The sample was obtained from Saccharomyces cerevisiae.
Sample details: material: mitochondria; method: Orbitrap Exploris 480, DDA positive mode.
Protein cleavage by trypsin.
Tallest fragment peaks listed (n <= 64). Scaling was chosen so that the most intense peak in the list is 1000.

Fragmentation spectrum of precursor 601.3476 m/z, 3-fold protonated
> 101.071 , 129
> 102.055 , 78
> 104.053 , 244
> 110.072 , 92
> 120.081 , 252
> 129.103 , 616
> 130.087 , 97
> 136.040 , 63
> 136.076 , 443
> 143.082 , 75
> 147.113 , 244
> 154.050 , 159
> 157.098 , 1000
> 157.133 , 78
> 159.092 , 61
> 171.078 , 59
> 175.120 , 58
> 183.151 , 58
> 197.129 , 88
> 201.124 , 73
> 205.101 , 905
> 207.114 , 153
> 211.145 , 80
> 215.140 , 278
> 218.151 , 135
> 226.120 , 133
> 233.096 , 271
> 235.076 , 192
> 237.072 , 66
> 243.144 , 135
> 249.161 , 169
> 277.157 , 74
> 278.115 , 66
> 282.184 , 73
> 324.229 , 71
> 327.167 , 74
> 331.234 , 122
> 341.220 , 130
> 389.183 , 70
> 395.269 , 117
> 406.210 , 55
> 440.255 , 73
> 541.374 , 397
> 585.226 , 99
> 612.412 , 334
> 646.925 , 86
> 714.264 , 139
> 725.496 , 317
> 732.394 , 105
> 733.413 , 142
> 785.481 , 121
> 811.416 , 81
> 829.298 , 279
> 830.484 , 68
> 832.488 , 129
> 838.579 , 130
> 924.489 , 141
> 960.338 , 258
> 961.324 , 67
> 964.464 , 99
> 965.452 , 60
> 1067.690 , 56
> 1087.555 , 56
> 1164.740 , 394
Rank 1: TRYDWELLLKPVLR - 90%
Modifications: none
Formula: C85H136N22O21
Monoisotopic mass: 1801.0250 Da
Error: -2.3 ppm
Cleavages seen: 4 of 13
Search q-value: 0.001
Taxon: Saccharomyces cerevisiae
Observed mass: 1801.021 Da
Fragment assignments:
imm. E	102.055
imm. Y	136.076
imm. W	159.092
y(1)	175.120
y(5)	612.412
y(6)	725.496
y(7)	838.579